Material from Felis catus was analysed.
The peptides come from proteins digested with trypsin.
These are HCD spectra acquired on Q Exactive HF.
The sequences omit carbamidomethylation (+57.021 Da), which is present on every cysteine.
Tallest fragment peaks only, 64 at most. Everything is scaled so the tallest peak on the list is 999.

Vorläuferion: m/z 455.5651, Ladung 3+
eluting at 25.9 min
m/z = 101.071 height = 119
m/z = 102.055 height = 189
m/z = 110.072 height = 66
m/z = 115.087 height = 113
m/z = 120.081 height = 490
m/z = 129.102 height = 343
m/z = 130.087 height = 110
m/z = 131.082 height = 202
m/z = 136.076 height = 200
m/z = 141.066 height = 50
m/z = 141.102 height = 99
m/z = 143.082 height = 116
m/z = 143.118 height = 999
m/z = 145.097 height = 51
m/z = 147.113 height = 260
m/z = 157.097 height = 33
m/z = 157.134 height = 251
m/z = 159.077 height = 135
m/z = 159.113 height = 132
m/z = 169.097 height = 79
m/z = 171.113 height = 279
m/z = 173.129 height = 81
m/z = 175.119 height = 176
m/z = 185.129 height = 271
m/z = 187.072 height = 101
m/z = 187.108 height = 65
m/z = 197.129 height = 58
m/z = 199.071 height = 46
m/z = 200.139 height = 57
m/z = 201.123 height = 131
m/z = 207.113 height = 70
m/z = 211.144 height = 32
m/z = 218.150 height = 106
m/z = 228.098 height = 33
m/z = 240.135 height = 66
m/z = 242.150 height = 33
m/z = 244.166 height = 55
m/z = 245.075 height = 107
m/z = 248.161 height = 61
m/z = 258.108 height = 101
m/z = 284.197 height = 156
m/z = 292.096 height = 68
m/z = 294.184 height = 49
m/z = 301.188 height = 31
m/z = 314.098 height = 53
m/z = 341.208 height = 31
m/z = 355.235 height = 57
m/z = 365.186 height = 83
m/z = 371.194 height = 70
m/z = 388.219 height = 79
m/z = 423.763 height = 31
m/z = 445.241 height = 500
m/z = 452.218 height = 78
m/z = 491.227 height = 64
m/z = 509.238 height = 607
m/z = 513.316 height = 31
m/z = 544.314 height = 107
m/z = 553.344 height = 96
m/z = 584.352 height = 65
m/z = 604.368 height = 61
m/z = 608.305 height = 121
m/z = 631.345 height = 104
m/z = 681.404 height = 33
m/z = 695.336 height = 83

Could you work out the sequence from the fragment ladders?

The precursor, m/z 455.5651 with charge state 3+, has neutral mass 1363.673 Da.

In the y series, reading runs from the C-terminus and begins at water plus a proton (19.018):
y1 147.113: +128.095 = K
y2 218.150: +71.037 = A
y3 365.186: +147.036 = M(+15.99)
y4 452.218: +87.032 = S
y5 509.238: +57.020 = G
y6 608.305: +99.067 = V
y7 695.336: +87.031 = S
What remains between the final y ion and the whole peptide (MH+)? 669.34 = unidentified residues

b series, read from the N-terminus, starting from a proton (1.007):
b2 171.113: +170.106 = possibly A + V, or G + L/I (order not shown)
b3 284.197: +113.084 = L/I
b4 355.235: +71.038 = A

Joining the ladders at b 355.235 and y 695.336: 315.12 = possibly E + W (order not shown)

What the steps support is [170.106 Da]LA[315.12 Da]SVGSM(+15.99)AK; they leave the rest open. L is written for L/I.

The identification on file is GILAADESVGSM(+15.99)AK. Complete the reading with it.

GI accounts for the 170.106 gap (calc. 170.106).
ADE accounts for the 315.12 gap (calc. 315.107).
Peptide mass: 1363.665 Da (calculated).

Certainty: 99%
Peak assignments:
143.118	a2+
509.238	y5+
445.241	y5-CH4SO+
129.102	y1-H2O+
171.113	b2+
147.113	y1+
102.055	imm E
284.197	b3+
201.123	y2-NH3+
608.305	y6+
130.087	y1-NH3+
218.150	y2+
631.345	y7-CH4SO+
258.108	AAD internal
695.336	y7+
365.186	y3+
388.219	y4-CH4SO+
452.218	y4+
371.194	LAAD internal
292.096	GSM(+15.99) internal
491.227	y5-H2O+
355.235	b4+
200.139	y2-H2O+
301.188	y3-CH4SO+